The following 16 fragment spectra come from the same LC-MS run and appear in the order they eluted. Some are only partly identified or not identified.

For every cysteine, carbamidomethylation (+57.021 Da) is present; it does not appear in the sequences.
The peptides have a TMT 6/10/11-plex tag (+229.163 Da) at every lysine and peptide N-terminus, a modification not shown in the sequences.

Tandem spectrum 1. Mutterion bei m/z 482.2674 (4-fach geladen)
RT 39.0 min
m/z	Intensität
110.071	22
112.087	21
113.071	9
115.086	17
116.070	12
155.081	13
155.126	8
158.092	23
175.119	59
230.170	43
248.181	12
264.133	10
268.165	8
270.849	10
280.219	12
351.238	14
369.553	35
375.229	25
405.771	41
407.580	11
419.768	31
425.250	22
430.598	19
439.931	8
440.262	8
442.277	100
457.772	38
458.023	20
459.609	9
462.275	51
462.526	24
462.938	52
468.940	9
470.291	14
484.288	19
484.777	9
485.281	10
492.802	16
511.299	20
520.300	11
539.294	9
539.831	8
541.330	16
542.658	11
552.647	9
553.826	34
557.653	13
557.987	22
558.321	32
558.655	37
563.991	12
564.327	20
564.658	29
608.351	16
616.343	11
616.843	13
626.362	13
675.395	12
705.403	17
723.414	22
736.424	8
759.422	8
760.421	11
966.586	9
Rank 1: KGGHERPPS[Phospho]PGLR
Confidence: very high
Elemental formula: C75[13C]8H139N24[15N]2O24P
Organism: Homo sapiens
Peak assignments:
175.119	y1
442.277	y4
351.238	b3 2+
419.768	b4 2+
484.288	b5 2+
375.229	b6 3+
407.580	b7 3+
439.931	b8 3+
158.092	y1-NH3
425.250	y4-NH3
511.299	y5-H3PO4
608.351	y6-H3PO4
705.403	y7-H3PO4
553.826	b6-NH3 2+
457.772	prec-H3PO4 4+
268.165	internal PGL
110.071	H immonium
112.087	R-NH3 immonium
230.170	tag ion
440.262	b8 3+ isotope
458.023	prec-H3PO4 4+ isotope

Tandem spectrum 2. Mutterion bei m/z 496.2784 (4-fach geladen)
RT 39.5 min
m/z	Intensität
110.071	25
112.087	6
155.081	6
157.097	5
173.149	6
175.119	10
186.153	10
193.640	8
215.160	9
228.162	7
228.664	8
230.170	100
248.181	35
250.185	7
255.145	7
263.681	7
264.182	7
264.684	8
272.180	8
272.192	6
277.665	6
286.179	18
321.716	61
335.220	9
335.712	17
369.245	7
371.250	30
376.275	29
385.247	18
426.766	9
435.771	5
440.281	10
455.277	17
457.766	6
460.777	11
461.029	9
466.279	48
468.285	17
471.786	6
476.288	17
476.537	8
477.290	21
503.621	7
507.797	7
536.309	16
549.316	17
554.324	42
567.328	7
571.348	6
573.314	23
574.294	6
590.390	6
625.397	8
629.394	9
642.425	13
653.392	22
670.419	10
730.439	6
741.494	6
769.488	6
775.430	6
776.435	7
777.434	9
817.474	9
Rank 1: RANVVTT[Phospho]PSTNRK
Confidence: high
Close rivals: RANVVT[Phospho]TPSTNRK (very low)
These differ only in where the modification sits.
Elemental formula: C75[13C]8H147N24[15N]2O27P
Organism: Homo sapiens
Peak assignments (top candidate):
376.275	y1
466.279	y6 2+
193.640	b1 2+
571.348	b3
286.179	b3 2+
670.419	b4
335.712	b4 2+
769.488	b5
385.247	b5 2+
435.771	b6 2+
629.394	y3-NH3
730.439	y4-NH3
817.474	y5-NH3
457.766	y6-NH3 2+
507.797	y7-H3PO4 2+
440.281	b2-NH3
554.324	b3-NH3
277.665	b3-NH3 2+
653.392	b4-NH3
426.766	b6-H2O 2+
477.290	b7-H3PO4 2+
642.425	a4
741.494	a5
471.786	prec-H3PO4 4+
112.087	R-NH3 immonium
230.170	tag ion

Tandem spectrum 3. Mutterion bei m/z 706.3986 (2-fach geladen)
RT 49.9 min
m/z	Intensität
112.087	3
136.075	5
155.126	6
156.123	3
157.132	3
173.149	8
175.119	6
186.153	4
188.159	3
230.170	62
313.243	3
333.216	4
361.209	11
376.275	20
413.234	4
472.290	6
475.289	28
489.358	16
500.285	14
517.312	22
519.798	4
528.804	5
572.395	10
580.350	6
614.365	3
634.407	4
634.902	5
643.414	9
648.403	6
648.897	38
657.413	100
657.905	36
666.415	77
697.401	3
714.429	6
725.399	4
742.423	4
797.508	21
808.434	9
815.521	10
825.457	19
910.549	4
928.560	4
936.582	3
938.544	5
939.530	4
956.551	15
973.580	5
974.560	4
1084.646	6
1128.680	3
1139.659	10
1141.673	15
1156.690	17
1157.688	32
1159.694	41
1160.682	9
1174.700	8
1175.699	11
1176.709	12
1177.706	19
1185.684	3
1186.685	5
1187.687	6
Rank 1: MRPQT[Phospho]LK
Confidence: very high
Elemental formula: C53[13C]8H109N14[15N]2O17PS
Organism: Homo sapiens
Peak assignments:
376.275	y1
489.358	y2
361.209	b1
517.312	b2
614.365	b3
742.423	b4
572.395	y3-H3PO4
797.508	y5-H3PO4
500.285	b2-NH3
725.399	b4-NH3
825.457	b5-H3PO4
413.234	b5-H3PO4 2+
938.544	b6-H3PO4
333.216	a1
714.429	a4
657.413	prec-H3PO4 2+
112.087	R-NH3 immonium
230.170	tag ion

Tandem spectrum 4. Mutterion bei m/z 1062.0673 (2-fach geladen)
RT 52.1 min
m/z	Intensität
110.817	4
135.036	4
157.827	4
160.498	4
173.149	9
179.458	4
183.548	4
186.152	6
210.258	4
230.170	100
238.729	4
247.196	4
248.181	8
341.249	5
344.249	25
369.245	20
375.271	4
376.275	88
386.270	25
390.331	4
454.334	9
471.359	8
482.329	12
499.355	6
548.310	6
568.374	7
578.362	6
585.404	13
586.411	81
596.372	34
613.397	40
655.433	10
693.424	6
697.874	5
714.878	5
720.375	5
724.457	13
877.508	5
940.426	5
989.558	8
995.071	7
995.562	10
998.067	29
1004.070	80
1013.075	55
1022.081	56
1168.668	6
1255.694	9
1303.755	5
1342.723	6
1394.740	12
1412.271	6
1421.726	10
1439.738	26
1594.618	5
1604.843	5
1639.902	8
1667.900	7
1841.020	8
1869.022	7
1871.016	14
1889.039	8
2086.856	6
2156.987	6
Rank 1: RINPPSSGGTSSS[Phospho]PIK
Confidence: moderate
Peak assignments:
376.275	y1
586.411	y3
386.270	b1
499.355	b2
613.397	b3
548.310	b9 2+
655.433	y4-H3PO4
482.329	b2-NH3
596.372	b3-NH3
693.424	b4-NH3
877.508	b6-NH3
1439.738	b13-H3PO4
720.375	b13-H3PO4 2+
471.359	a2
585.404	a3
1013.075	prec-H3PO4 2+
230.170	tag ion

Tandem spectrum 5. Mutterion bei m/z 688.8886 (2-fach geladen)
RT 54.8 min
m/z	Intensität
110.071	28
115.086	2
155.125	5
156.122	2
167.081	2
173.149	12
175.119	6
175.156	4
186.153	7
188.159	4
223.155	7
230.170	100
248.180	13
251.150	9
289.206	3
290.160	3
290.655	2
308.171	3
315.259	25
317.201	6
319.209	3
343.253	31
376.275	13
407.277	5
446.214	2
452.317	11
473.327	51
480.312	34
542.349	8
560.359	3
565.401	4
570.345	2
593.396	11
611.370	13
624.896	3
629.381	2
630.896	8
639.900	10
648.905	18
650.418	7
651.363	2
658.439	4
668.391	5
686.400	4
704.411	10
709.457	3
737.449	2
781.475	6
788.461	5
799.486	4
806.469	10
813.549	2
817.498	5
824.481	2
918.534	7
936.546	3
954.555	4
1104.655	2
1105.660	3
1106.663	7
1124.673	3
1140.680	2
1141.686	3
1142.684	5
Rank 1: IHLGSS[Phospho]PK
Confidence: high
Close rivals: IHLGS[Phospho]SPK (very low)
These differ only in where the modification sits.
Elemental formula: C53[13C]8H104N13[15N]2O18P
Organism: Homo sapiens
Peak assignments (top candidate):
376.275	y1
473.327	y2
343.253	b1
480.312	b2
593.396	b3
650.418	b4
737.449	b5
542.349	y3-H3PO4
629.381	y4-H3PO4
686.400	y5-H3PO4
799.486	y6-H3PO4
936.546	y7-H3PO4
806.469	b6-H3PO4
315.259	a1
452.317	a2
565.401	a3
709.457	a5
639.900	prec-H3PO4 2+
223.155	internal HL-CO
251.150	internal HL
308.171	internal HLG
110.071	H immonium
230.170	tag ion

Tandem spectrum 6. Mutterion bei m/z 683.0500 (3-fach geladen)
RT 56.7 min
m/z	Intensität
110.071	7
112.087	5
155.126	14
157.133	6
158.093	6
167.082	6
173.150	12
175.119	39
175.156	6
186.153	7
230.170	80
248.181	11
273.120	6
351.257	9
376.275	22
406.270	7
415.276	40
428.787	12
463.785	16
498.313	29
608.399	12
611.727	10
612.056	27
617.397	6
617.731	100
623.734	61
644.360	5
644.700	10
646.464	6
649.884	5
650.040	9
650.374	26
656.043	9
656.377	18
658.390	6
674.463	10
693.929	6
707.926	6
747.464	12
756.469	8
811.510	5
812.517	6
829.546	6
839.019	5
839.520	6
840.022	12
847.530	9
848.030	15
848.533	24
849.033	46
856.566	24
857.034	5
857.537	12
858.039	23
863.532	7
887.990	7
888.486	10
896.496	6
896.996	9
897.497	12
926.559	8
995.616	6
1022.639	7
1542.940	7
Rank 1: SKLS[Phospho]PS[Phospho]PSLRK
Confidence: high
Elemental formula: C76[13C]12H156N19[15N]3O28P2
Organism: Homo sapiens
Peak assignments:
376.275	y1
829.546	y5
415.276	y5 2+
674.463	b2
812.517	y5-NH3
406.270	y5-H2O 2+
995.616	y7-H3PO4
498.313	y7-H3PO4 2+
856.566	b4-H3PO4
428.787	b4-H3PO4 2+
646.464	a2
112.087	R-NH3 immonium
230.170	tag ion

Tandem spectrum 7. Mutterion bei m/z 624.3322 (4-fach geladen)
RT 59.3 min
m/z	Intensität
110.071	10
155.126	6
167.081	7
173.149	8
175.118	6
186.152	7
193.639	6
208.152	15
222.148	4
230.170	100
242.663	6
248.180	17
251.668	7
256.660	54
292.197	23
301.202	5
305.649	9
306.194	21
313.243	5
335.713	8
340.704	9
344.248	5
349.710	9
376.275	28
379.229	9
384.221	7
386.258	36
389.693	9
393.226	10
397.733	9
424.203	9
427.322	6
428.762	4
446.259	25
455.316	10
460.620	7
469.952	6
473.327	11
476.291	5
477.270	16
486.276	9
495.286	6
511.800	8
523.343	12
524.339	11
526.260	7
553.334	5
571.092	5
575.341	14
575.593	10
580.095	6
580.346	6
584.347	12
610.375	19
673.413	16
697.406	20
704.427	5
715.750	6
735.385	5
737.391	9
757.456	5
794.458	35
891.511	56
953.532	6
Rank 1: RGS[Phospho]VSSVS[Phospho]PKPPSSFK
Confidence: high
Elemental formula: C96[13C]12H181N24[15N]3O35P2
Organism: Homo sapiens
Peak assignments:
376.275	y1
523.343	y2
610.375	y3
697.406	y4
794.458	y5
397.733	y5 2+
891.511	y6
446.259	y6 2+
673.413	y8 2+
193.639	b1 2+
222.148	b2 2+
305.649	b3 2+
757.456	y10-H3PO4 2+
256.660	b3-H3PO4 2+
306.194	b4-H3PO4 2+
349.710	b5-H3PO4 2+
389.693	b5-H2O 2+
393.226	b6-H3PO4 2+
526.260	b8-H3PO4 2+
427.322	internal PK-CO
455.316	internal PK
230.170	tag ion

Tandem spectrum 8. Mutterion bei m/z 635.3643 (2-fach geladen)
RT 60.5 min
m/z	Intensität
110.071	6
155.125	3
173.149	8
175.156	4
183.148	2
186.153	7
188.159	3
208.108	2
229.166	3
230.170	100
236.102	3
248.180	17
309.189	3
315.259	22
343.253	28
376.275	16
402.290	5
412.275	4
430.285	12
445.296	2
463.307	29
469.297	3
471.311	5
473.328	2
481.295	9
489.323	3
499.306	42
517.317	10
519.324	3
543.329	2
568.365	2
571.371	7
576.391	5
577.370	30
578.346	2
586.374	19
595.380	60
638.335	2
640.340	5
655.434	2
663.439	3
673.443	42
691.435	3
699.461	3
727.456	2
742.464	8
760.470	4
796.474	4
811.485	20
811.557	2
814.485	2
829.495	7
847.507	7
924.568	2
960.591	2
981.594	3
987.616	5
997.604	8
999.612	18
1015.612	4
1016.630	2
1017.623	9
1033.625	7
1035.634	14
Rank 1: LSS[Phospho]PISK
Confidence: high
Elemental formula: C48[13C]8H99N10[15N]2O18P
Peak assignments:
376.275	y1
463.307	y2
576.391	y3
673.443	y4
343.253	b1
430.285	b2
445.296	y2-H2O
655.434	y4-H2O
742.464	y5-H3PO4
829.495	y6-H3PO4
412.275	b2-H2O
499.306	b3-H3PO4
796.474	b6-H3PO4
315.259	a1
402.290	a2
586.374	prec-H3PO4 2+
230.170	tag ion

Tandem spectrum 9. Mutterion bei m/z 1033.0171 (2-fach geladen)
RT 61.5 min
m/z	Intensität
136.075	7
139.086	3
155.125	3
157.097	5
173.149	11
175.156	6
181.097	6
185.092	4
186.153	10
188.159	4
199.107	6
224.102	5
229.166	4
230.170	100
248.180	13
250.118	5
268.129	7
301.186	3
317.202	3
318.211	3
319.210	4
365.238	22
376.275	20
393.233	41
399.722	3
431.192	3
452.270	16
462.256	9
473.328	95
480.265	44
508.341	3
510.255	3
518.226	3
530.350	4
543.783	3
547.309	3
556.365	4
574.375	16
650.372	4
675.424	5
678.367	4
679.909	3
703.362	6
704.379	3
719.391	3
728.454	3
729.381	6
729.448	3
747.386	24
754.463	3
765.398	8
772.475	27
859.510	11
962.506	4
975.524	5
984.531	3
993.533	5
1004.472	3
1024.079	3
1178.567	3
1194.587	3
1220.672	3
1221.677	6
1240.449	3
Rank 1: YSPTS[Phospho]PTYSPTTPK
Confidence: moderate
Close rivals: YSPTSPT[Phospho]YSPTTPK (very low)
These differ only in where the modification sits.
Organism: Homo sapiens
Peak assignments (top candidate):
376.275	y1
473.328	y2
574.375	y3
675.424	y4
772.475	y5
859.510	y6
1220.672	y9
393.233	b1
480.265	b2
678.367	b4
556.365	y3-H2O
754.463	y5-H2O
462.256	b2-H2O
747.386	b5-H3PO4
365.238	a1
452.270	a2
650.372	a4
157.097	internal SP-CO
181.097	internal PT-H2O
185.092	internal SP
199.107	internal PT
136.075	Y immonium
230.170	tag ion

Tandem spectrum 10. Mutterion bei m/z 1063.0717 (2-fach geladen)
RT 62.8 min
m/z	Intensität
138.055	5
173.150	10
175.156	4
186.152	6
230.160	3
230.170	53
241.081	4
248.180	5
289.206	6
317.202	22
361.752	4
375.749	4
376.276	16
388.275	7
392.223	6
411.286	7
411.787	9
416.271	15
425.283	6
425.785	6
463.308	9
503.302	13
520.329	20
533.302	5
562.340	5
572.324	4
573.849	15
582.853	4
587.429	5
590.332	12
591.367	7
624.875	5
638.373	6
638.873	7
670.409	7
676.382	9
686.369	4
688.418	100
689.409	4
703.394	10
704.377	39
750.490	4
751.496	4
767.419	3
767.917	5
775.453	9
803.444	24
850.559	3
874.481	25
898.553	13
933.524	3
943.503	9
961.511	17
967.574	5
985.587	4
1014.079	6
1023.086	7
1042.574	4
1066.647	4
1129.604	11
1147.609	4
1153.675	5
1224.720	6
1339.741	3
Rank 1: SVSSNVASVS[Phospho]PIPAGSK
Confidence: very high
Elemental formula: C83[13C]8H156N21[15N]2O32P
Organism: Homo sapiens
Peak assignments:
376.276	y1
463.308	y2
520.329	y3
591.367	y4
688.418	y5
898.553	y7
317.202	b1
416.271	b2
503.302	b3
590.332	b4
704.377	b5
803.444	b6
874.481	b7
961.511	b8
670.409	y5-H2O
967.574	y8-H3PO4
1066.647	y9-H3PO4
1153.675	y10-H3PO4
1224.720	y11-H3PO4
572.324	b4-H2O
686.369	b5-H2O
943.503	b8-H2O
1042.574	b9-H2O
1129.604	b10-H3PO4
1339.741	b12-H3PO4
289.206	a1
388.275	a2
562.340	a4
676.382	a5
775.453	a6
933.524	a8
1014.079	prec-H3PO4 2+
230.170	tag ion

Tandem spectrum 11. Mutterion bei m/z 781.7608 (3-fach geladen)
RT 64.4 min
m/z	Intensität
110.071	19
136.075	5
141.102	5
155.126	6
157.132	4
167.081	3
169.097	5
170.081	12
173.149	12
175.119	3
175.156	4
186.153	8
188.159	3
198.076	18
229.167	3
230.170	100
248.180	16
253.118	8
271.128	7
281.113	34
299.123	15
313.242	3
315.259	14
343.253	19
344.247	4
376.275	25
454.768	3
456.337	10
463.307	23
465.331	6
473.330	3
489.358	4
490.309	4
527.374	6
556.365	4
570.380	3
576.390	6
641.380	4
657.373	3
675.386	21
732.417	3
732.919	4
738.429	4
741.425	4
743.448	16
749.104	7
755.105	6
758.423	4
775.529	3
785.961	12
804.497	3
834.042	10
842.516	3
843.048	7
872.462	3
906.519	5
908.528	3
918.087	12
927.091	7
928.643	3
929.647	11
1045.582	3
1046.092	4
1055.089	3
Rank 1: ILATDVSSKNT[Phospho]PDSK
Confidence: high
Elemental formula: C90[13C]12H175N21[15N]3O35P
Organism: Homo sapiens
Peak assignments:
376.275	y1
463.307	y2
675.386	y4
343.253	b1
456.337	b2
527.374	b3
743.448	b5
842.516	b6
657.373	y4-H2O
758.423	y5-H3PO4
872.462	y6-H3PO4
785.961	b11-H3PO4 2+
315.259	a1
749.104	prec-H3PO4 3+
230.170	tag ion

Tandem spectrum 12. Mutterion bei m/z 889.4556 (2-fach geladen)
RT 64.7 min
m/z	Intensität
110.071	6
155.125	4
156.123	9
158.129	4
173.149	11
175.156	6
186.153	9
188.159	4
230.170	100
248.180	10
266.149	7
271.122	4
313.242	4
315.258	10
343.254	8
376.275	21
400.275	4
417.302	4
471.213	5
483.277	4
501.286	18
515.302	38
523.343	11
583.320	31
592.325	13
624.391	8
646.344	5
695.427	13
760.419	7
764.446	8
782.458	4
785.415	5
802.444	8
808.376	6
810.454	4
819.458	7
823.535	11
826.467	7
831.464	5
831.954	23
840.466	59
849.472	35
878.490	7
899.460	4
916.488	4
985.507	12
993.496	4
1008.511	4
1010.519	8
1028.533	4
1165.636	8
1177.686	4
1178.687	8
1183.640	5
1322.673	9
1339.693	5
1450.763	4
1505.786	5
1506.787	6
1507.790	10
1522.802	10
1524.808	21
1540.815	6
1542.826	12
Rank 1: LGDMRNS[Phospho]ATFK
Confidence: very high
Elemental formula: C68[13C]8H127N18[15N]2O24PS
Organism: Homo sapiens
Peak assignments:
376.275	y1
523.343	y2
624.391	y3
695.427	y4
343.254	b1
400.275	b2
515.302	b3
646.344	b4
802.444	b5
916.488	b6
764.446	y5-H3PO4
878.490	y6-H3PO4
1165.636	y8-H3PO4
583.320	y8-H3PO4 2+
785.415	b5-NH3
899.460	b6-NH3
985.507	b7-H3PO4
315.258	a1
840.466	prec-H3PO4 2+
230.170	tag ion

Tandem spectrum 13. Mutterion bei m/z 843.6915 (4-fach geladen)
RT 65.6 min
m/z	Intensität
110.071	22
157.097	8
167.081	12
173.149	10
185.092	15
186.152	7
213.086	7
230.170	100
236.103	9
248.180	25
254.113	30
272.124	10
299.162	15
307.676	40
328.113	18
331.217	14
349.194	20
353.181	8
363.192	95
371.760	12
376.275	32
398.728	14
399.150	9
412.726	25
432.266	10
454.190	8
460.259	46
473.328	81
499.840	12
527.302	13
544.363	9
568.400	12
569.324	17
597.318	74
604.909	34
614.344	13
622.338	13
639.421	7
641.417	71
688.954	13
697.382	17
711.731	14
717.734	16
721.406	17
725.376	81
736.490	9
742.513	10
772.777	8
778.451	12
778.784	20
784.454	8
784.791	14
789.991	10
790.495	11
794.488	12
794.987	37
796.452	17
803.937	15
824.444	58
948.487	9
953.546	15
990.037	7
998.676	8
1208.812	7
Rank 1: TEHQVPSSVSSPDDAMVS[Phospho]PLKPAPK
Confidence: very high
Elemental formula: C136[13C]12H243N33[15N]3O48PS
Organism: Homo sapiens
Peak assignments:
376.275	y1
473.328	y2
544.363	y3
641.417	y4
998.676	y5
499.840	y5 2+
1208.812	y7
604.909	y7 2+
331.217	b1
460.259	b2
597.318	b3
299.162	b3 2+
725.376	b4
363.192	b4 2+
824.444	b5
412.726	b5 2+
639.421	y8-H3PO4 2+
688.954	y9-H3PO4 2+
789.991	y11-H3PO4 2+
953.546	y14-H3PO4 2+
432.266	a2
569.324	a3
697.382	a4
796.452	a5
157.097	internal PS-CO
167.081	internal PS-H2O
185.092	internal PS
213.086	internal PD
254.113	internal PSS-H2O
272.124	internal PSS
328.113	internal PDD
399.150	internal PDDA
568.400	internal PLK
736.490	internal PLKPA
110.071	H immonium
230.170	tag ion
790.495	y11-H3PO4 2+ isotope

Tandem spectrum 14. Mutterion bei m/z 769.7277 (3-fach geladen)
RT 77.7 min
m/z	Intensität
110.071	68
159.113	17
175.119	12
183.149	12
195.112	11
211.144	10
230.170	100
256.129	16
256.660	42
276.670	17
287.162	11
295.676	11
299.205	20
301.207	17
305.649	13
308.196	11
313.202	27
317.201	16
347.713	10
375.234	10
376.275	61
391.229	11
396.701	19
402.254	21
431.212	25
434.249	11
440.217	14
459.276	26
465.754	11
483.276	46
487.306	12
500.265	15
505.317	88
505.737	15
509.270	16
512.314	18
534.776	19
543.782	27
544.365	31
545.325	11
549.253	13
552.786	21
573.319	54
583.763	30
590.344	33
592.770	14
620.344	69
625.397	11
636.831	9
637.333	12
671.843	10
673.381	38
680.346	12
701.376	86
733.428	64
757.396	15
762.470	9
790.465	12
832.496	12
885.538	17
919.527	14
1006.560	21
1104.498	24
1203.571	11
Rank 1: RGS[Phospho]ISSMSSVSSVLDEK
Confidence: very high
Elemental formula: C87[13C]8H166N23[15N]2O36PS
Organism: Homo sapiens
Peak assignments:
376.275	y1
505.317	y2
620.344	y3
733.428	y4
832.496	y5
919.527	y6
1006.560	y7
305.649	b3 2+
487.306	y2-H2O
512.314	b3-H3PO4
256.660	b3-H3PO4 2+
625.397	b4-H3PO4
313.202	b4-H3PO4 2+
396.701	b5-H2O 2+
440.217	b6-H2O 2+
465.754	b7-H3PO4 2+
505.737	b7-H2O 2+
509.270	b8-H3PO4 2+
549.253	b8-H2O 2+
552.786	b9-H3PO4 2+
592.770	b9-H2O 2+
230.170	tag ion

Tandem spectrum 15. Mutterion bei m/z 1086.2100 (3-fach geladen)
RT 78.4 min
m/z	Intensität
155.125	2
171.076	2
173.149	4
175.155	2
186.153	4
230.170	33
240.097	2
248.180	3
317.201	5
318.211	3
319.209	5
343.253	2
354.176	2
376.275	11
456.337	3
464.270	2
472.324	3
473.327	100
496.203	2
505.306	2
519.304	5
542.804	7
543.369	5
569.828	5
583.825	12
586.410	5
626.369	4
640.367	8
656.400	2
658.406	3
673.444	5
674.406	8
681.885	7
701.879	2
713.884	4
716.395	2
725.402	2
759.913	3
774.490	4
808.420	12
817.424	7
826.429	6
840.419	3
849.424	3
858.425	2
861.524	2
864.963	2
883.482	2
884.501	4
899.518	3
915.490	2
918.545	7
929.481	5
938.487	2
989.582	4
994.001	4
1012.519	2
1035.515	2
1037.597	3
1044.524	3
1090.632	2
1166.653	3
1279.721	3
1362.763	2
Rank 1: SFSKEELM[Oxidation]SS[Phospho]DLEETAGSTSIPK
Confidence: low
Close rivals: SFSKEELM[Oxidation]S[Phospho]SDLEETAGSTSIPK (low)
These differ only in where the modification sits.
Organism: Homo sapiens
Peak assignments (top candidate):
376.275	y1
473.327	y2
586.410	y3
673.444	y4
774.490	y5
861.524	y6
918.545	y7
989.582	y8
1090.632	y9
317.201	b1
464.270	b2
1037.597	b5
519.304	b5 2+
1166.653	b6
583.825	b6 2+
1279.721	b7
640.367	b7 2+
713.884	b8 2+
1362.763	b8-CH4SO
849.424	b11-H3PO4 2+
230.170	tag ion

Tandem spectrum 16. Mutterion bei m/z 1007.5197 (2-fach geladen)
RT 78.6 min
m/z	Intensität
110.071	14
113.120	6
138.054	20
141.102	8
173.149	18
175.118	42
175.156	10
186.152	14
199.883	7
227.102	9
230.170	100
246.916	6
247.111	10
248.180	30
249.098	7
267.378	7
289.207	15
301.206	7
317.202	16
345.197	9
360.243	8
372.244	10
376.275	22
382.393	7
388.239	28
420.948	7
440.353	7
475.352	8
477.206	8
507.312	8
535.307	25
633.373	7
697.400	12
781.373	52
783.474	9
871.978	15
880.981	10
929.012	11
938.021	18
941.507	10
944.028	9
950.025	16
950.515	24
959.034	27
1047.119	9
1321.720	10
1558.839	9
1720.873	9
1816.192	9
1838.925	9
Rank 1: SAFSSLQNIPES[Phospho]LRR
Confidence: high
Elemental formula: C81[13C]4H142N24[15N]O29P
Organism: Homo sapiens
Peak assignments:
175.118	y1
317.202	b1
388.239	b2
535.307	b3
950.515	b7
289.207	a1
360.243	a2
507.312	a3
230.170	tag ion

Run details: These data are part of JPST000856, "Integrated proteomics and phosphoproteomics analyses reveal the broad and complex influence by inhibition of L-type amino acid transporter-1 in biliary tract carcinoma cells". The sample originates from Homo sapiens. Protease for the digest: trypsin. The instrument used was Q Exactive.